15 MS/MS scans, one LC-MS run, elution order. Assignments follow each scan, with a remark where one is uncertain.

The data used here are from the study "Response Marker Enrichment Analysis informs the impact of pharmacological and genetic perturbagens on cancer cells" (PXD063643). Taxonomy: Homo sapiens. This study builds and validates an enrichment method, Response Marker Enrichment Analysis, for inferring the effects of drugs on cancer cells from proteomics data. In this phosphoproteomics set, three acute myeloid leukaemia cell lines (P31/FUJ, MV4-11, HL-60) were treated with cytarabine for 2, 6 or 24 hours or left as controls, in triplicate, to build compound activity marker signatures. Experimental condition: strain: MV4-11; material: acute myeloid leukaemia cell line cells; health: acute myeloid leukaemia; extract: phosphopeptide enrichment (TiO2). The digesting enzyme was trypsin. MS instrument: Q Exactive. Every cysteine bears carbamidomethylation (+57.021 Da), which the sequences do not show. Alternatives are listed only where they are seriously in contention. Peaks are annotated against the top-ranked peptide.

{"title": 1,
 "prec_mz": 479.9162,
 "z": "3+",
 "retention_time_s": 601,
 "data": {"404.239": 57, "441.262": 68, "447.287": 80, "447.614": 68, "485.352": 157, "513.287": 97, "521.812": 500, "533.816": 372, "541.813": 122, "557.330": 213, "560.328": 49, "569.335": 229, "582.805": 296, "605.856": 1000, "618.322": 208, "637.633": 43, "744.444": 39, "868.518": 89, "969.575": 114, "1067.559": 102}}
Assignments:
y4: 485.352
y9: 1067.559
y10²⁺ +P: 582.805
y11²⁺ +A: 618.322
y8-H3PO4: 868.518
y9-H3PO4: 969.575
y10-H3PO4²⁺: 533.816
y11-H3PO4²⁺: 569.335
Suggested sequence: TTAPTEGKS(+79.97)PLKK
P(correct): 0.85
Lower-ranked matches: none of these (0.15)
Protein: RNA-binding protein 15 (RBM15, Q96T37)
Residues the ladder does not order: T5-S9, P10-K13

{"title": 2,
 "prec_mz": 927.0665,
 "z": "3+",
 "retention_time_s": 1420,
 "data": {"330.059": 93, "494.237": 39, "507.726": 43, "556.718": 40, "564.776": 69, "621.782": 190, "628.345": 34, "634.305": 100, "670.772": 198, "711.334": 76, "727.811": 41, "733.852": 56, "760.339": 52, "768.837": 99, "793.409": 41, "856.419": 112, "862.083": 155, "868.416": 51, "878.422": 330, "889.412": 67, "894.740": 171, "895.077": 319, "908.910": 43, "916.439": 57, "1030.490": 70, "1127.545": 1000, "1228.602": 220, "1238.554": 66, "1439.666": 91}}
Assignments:
y11: 916.439
y12 +N: 1030.490
y13 +P: 1127.545
y14 +T: 1228.602
y16-NH3: 1439.666
b10-H3PO4²⁺: 556.718
b12-H3PO4²⁺: 670.772
Suggested sequence: S(+79.97)RSHTS(+79.97)EGAHLDITPNSGAAGNSAGPK
P(correct): 0.15
Lower-ranked matches: S(+79.97)RS(+79.97)HTSEGAHLDITPNSGAAGNSAGPK (0.15); SRS(+79.97)HTS(+79.97)EGAHLDITPNSGAAGNSAGPK (0.10); S(+79.97)RSHT(+79.97)SEGAHLDITPNSGAAGNSAGPK (0.10); none of these (0.50)

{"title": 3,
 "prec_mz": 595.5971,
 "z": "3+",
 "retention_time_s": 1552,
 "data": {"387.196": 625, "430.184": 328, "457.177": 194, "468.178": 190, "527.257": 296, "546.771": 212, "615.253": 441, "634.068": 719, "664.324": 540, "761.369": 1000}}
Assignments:
y3 +PDR: 387.196
y7²⁺: 430.184
b5: 468.178
b6 +F: 615.253
y5-H3PO4: 527.257
y6-H3PO4: 664.324
y7-H3PO4: 761.369
Suggested sequence: ASHGDFPLTPHAS(+79.97)PDR
P(correct): 0.90
Lower-ranked matches: n/a
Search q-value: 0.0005
Protein: Semaphorin-6B (SEMA6B, Q9H3T3)
Residues the ladder does not order: A1-D5, P7-T9, P10-S13, P14-R16

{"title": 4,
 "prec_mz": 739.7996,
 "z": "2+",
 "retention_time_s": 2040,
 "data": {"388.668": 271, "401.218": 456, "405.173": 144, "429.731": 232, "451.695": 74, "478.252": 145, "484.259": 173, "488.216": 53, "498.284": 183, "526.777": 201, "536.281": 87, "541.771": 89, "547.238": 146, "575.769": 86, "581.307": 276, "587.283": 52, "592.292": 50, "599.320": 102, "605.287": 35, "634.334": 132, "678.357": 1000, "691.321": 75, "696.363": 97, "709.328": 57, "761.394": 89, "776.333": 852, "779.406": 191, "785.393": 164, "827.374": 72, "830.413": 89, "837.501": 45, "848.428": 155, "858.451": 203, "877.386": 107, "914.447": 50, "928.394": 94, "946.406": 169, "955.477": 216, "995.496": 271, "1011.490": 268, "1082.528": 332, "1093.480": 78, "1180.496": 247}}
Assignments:
y3 +PER: 401.218
y6 +PPT(+79.97): 776.333
y6²⁺: 388.668
y7 +T: 877.386
y4-H3PO4: 484.259
y5-H3PO4: 581.307
y6-H3PO4: 678.357
y7-H3PO4: 779.406
y8-H3PO4: 946.406
y9-H3PO4: 1093.480
y9-H3PO4²⁺: 547.238
y10-H3PO4: 1180.496
b6-H3PO4: 605.287
Suggested sequence: VTSFS(+79.97)TPPT(+79.97)PER
P(correct): 0.95
Lower-ranked matches: n/a
Protein: Uncharacterized protein KIAA0930 (KIAA0930, Q6ICG6)
Residues the ladder does not order: V1-S5, P7-T9, P10-R12

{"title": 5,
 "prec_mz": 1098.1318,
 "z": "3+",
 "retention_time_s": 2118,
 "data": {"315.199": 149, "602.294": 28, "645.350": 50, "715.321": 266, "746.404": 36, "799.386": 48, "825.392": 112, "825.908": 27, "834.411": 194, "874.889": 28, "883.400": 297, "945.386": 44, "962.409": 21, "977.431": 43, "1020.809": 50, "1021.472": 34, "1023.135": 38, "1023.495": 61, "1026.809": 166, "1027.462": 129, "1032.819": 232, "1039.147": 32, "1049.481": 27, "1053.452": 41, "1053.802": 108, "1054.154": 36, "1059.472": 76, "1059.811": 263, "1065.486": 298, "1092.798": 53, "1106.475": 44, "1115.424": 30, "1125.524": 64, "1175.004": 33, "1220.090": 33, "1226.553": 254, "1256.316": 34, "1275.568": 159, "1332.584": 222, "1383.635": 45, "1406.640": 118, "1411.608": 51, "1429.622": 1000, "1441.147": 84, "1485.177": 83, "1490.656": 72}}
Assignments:
y3 +PAK: 315.199
y10: 977.431
y11 +E: 1106.475
y13 +PE: 1332.584
y14 +P: 1429.622
y14²⁺: 715.321
y25²⁺: 1275.568
b8: 945.386
y14-H2O: 1411.608
y20-H3PO4²⁺: 962.409
y23-H3PO4²⁺: 1125.524
y25-H3PO4²⁺: 1226.553
y28-H3PO4²⁺: 1406.640
b17-H3PO4²⁺: 883.400
parent-H3PO4³⁺: 1065.486
Suggested sequence: KSS(+79.97)FNVSDVARPEAAGS(+79.97)PPEEGGCTEGTPAK
P(correct): 0.45
Lower-ranked matches: KS(+79.97)SFNVSDVARPEAAGS(+79.97)PPEEGGCTEGTPAK (0.35); none of these (0.20)
Protein: Rho GTPase-activating protein 45 (ARHGAP45, Q92619)

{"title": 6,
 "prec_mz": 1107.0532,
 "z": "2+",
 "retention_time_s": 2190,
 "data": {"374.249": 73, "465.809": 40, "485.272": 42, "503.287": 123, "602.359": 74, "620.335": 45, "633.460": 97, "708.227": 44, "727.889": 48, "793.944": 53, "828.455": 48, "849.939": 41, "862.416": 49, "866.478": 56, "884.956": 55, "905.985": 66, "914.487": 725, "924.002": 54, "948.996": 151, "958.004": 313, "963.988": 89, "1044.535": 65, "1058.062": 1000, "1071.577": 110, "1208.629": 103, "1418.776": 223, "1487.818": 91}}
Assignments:
y4: 503.287
y5 +V: 602.359
y10: 1071.577
y11 +H: 1208.629
y13 +PI: 1418.776
y4-H2O: 485.272
y14-H3PO4: 1487.818
y15-H3PO4²⁺: 793.944
y18-H3PO4²⁺: 914.487
y19-H3PO4²⁺: 958.004
b11-H3PO4: 1044.535
parent-H3PO4²⁺: 1058.062
Suggested sequence: TVSPGSVS(+79.97)PIHGQGQVVENLK
P(correct): 0.80
Lower-ranked matches: TVSPGS(+79.97)VSPIHGQGQVVENLK (0.05)
Protein: Intersectin-2 (ITSN2, Q9NZM3)

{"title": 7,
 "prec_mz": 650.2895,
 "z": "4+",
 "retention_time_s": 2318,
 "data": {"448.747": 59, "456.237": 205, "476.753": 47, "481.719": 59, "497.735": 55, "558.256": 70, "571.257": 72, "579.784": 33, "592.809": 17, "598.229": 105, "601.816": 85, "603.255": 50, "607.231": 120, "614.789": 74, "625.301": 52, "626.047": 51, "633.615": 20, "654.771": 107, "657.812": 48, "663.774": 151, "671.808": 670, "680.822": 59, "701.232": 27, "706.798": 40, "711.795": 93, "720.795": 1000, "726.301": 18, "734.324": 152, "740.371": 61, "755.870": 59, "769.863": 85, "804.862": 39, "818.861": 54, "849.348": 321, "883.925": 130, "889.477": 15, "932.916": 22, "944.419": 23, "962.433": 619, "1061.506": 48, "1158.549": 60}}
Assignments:
y4: 456.237
y5 +D: 571.257
y6 +Y: 734.324
y7 +D: 849.348
y8 +L: 962.433
y8²⁺: 481.719
y9 +V: 1061.506
y10 +P: 1158.549
y10²⁺: 579.784
b5: 701.232
b10²⁺: 607.231
b11²⁺ +L: 663.774
b12²⁺ +N: 720.795
b14²⁺ +PV: 818.861
b16²⁺ +LD: 932.916
y8-H2O: 944.419
b5-H3PO4: 603.255
b10-H3PO4²⁺: 558.256
b10-H2O²⁺: 598.229
b11-H3PO4²⁺: 614.789
b11-H2O²⁺: 654.771
b12-H3PO4²⁺: 671.808
b12-H2O²⁺: 711.795
b14-H3PO4²⁺: 769.863
b16-H3PO4²⁺: 883.925
Suggested sequence: RDS(+79.97)FDDRGPSLNPVLDYDHGSR
P(correct): 0.85
Lower-ranked matches: none of these (0.15)
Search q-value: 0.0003
Protein: Matrin-3 (MATR3, P43243)
Residues the ladder does not order: R1-D5, D6-S10, H19-R22

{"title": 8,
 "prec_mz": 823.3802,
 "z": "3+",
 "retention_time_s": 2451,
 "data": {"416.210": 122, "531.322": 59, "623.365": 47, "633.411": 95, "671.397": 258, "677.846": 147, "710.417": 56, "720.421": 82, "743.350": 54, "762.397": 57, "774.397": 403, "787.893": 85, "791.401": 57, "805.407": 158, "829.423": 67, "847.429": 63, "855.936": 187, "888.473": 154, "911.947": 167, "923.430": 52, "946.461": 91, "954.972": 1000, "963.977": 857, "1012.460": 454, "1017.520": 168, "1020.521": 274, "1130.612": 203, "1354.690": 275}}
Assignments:
y4: 531.322
y7 +DLE: 888.473
y8 +E: 1017.520
y9 +I: 1130.612
y11 +SH: 1354.690
y11²⁺: 677.846
y14-H3PO4²⁺: 805.407
y15-H3PO4²⁺: 855.936
y17-H3PO4²⁺: 963.977
y18-H3PO4²⁺: 1020.521
Suggested sequence: GSDALSETS(+79.97)SVSHIEDLEKVER
P(correct): 0.60
Lower-ranked matches: GSDALSETSS(+79.97)VSHIEDLEKVER (0.30); none of these (0.10)
Protein: Pyridoxal-dependent decarboxylase domain-containing protein 1 (PDXDC1, Q6P996)

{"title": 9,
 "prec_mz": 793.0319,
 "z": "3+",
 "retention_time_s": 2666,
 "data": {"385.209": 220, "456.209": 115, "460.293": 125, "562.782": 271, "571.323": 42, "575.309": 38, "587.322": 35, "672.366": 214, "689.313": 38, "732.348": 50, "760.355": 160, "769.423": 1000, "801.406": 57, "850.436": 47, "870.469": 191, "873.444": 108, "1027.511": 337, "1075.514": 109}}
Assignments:
y4: 460.293
y5 +D: 575.309
y6 +P: 672.366
y7 +P: 769.423
y7²⁺: 385.209
y8 +T: 870.469
b5-H3PO4: 456.209
b9-H3PO4: 850.436
Suggested sequence: DVATS(+79.97)PISPTENNTTPPDALTR
P(correct): 0.40
Lower-ranked matches: DVATSPIS(+79.97)PTENNTTPPDALTR (0.35); DVAT(+79.97)SPISPTENNTTPPDALTR (0.05); none of these (0.20)
Protein: Serine/threonine-protein kinase PAK 1 (PAK1, Q13153)

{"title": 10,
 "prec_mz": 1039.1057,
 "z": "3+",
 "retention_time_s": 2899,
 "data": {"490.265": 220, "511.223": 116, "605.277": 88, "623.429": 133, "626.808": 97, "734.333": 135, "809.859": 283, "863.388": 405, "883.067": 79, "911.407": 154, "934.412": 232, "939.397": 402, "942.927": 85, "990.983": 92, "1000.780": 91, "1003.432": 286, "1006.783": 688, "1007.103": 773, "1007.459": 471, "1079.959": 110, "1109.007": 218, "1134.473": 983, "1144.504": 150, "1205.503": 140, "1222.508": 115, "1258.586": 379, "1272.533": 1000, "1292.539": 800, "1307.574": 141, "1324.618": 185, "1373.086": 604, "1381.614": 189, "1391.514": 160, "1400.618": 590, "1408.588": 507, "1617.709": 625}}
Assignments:
y4: 490.265
y5 +D: 605.277
y6 +E: 734.333
y7 +E: 863.388
y8 +A: 934.412
b9: 939.397
b12 +GFE: 1272.533
b13 +K: 1400.618
y9-H3PO4: 1003.432
y10-H3PO4: 1134.473
y11-H3PO4: 1205.503
y12-H3PO4: 1292.539
y15-H3PO4: 1617.709
y19-H2O²⁺: 1079.959
a9: 911.407
Suggested sequence: AGQDMGLEHGFEKPLDSAMS(+79.97)AEEDTDVR
P(correct): 0.90
Lower-ranked matches: n/a
Protein: M-phase phosphoprotein 8 (MPHOSPH8, Q99549)
Residues the ladder does not order: A1-H9, G10-E12, P14-S20, T25-R28

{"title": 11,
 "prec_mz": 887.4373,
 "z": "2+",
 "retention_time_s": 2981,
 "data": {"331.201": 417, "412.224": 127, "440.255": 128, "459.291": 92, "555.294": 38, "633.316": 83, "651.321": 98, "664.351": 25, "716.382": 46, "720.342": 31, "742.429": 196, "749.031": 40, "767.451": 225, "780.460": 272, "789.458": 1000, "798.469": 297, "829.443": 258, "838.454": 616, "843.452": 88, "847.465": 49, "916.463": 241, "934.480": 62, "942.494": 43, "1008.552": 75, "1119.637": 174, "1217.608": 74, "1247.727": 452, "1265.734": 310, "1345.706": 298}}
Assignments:
y3 +PSK: 331.201
y4 +K: 459.291
y6 +PW: 742.429
b5: 651.321
b4-H3PO4: 440.255
b5-H2O: 633.316
b6-H3PO4: 720.342
b8-H3PO4: 934.480
b10-H3PO4: 1217.608
b11-H3PO4: 1345.706
parent-H3PO4²⁺: 838.454
Suggested sequence: RTS(+79.97)IIS(+79.97)LTPWKPSK
P(correct): 0.35
Lower-ranked matches: RTS(+79.97)IISLT(+79.97)PWKPSK (0.20); RT(+79.97)SIIS(+79.97)LTPWKPSK (0.20); RT(+79.97)SIISLT(+79.97)PWKPSK (0.10)
Protein: Protein EVI2B (EVI2B, P34910)

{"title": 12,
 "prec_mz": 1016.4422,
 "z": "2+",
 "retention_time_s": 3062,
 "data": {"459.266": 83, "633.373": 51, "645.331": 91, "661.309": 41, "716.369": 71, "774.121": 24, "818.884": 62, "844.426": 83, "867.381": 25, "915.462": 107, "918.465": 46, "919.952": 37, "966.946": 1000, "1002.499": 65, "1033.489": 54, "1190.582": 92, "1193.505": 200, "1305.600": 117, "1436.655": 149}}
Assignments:
y7: 918.465
y8 +D: 1033.489
y9 +C: 1193.505
y10²⁺ +K: 661.309
y11 +D: 1436.655
y13²⁺ +SL: 818.884
y14-H2O²⁺: 867.381
Suggested sequence: S(+79.97)LDSLDKCDMQILEER
P(correct): 0.80
Lower-ranked matches: SLDS(+79.97)LDKCDMQILEER (0.05)
Protein: Protein furry homolog (FRY, Q5TBA9)

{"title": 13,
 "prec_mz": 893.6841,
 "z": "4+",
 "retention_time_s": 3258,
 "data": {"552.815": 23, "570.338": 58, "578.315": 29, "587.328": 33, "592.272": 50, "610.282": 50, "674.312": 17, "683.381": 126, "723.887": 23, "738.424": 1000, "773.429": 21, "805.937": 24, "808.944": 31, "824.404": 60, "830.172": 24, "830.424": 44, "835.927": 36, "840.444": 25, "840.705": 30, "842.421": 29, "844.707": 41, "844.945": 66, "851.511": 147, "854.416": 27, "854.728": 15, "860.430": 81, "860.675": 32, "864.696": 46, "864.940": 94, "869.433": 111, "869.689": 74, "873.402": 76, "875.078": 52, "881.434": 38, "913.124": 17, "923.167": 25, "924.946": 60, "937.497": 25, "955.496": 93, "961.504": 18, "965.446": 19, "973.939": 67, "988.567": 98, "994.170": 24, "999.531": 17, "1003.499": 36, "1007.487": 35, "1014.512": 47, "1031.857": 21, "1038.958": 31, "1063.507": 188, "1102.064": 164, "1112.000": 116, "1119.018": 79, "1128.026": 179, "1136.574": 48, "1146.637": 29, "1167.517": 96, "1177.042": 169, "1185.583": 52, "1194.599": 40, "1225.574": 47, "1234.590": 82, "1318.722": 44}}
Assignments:
y6: 570.338
y8 +PA: 738.424
y9 +L: 851.511
y10 +H: 988.567
y12 +SA: 1146.637
y14 +TA: 1318.722
y15²⁺ +Q: 723.887
y16²⁺ +V: 773.429
y17²⁺ +A: 808.944
y19²⁺ +EQ: 937.497
y22²⁺ +PTM: 1102.064
y23²⁺ +S(+79.97): 1185.583
y27³⁺: 955.496
y31⁴⁺: 830.172
y23-H3PO4²⁺: 1136.574
y23-NH3²⁺: 1177.042
b6-H3PO4: 610.282
b10-H3PO4²⁺: 552.815
y31⁴⁺+i: 830.424
Suggested sequence: S(+79.97)SPQLDPLRKS(+79.97)PTMEQAVQTASAHLPAPAAVGR
P(correct): 0.45
Lower-ranked matches: SS(+79.97)PQLDPLRKS(+79.97)PTMEQAVQTASAHLPAPAAVGR (0.40); none of these (0.15)
Protein: Protein LSM14 homolog A (LSM14A, Q8ND56)

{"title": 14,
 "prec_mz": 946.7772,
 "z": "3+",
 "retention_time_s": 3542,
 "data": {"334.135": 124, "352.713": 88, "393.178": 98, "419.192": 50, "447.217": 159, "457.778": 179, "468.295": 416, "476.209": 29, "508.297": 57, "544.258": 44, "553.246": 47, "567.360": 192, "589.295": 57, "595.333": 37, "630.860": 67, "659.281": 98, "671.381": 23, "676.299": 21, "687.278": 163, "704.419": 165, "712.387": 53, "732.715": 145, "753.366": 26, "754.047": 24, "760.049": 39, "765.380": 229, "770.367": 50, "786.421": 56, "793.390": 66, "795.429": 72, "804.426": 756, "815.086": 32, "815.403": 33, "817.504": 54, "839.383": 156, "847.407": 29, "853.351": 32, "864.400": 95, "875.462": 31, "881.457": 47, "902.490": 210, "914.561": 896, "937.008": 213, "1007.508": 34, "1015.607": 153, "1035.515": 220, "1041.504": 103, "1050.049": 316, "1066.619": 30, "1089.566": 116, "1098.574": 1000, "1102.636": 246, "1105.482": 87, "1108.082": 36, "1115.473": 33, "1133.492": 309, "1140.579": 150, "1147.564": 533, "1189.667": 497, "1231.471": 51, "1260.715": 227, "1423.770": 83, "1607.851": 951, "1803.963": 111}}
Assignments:
y4: 468.295
y5 +V: 567.360
y6 +H: 704.419
y6²⁺: 352.713
y7 +L: 817.504
y8 +P: 914.561
y8²⁺: 457.778
y9 +T: 1015.607
y9²⁺: 508.297
y10 +S: 1102.636
y11 +S: 1189.667
y11²⁺: 595.333
y12 +A: 1260.715
y12²⁺: 630.860
y13 +Y: 1423.770
y13²⁺: 712.387
y15 +PS: 1607.851
y15²⁺: 804.426
y17 +PV: 1803.963
y17²⁺: 902.490
y21²⁺: 1147.564
b10: 1231.471
y15-H2O²⁺: 795.429
y18-H3PO4²⁺: 937.008
y19-H2O²⁺: 1041.504
y20-H3PO4²⁺: 1050.049
y21-H3PO4²⁺: 1098.574
b4-H3PO4: 447.217
b7-H3PO4: 770.367
b10-H3PO4: 1133.492
int PSYA: 419.192
int PPES(+79.97)PV: 687.278
Suggested sequence: ISYT(+79.97)PPES(+79.97)PVPSYASSTPLHVPVPR
P(correct): 0.55
Lower-ranked matches: IS(+79.97)YTPPES(+79.97)PVPSYASSTPLHVPVPR (0.40)
Protein: Transcription factor ETV6 (ETV6, P41212)

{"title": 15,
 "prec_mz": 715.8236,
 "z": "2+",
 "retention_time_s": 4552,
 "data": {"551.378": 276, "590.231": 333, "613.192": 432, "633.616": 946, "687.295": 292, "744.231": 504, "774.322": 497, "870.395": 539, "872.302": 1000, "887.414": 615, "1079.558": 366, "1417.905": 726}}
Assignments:
y9: 1079.558
b5: 613.192
b6 +M: 744.231
b7 +Q: 872.302
b7-H3PO4: 774.322
b8-H3PO4: 887.414
Suggested sequence: S(+79.97)PSFNMQLISQV
P(correct): 0.80
Lower-ranked matches: SPS(+79.97)FNMQLISQV (0.10)
Protein: Hyccin 2 (HYCC2, Q8IXS8)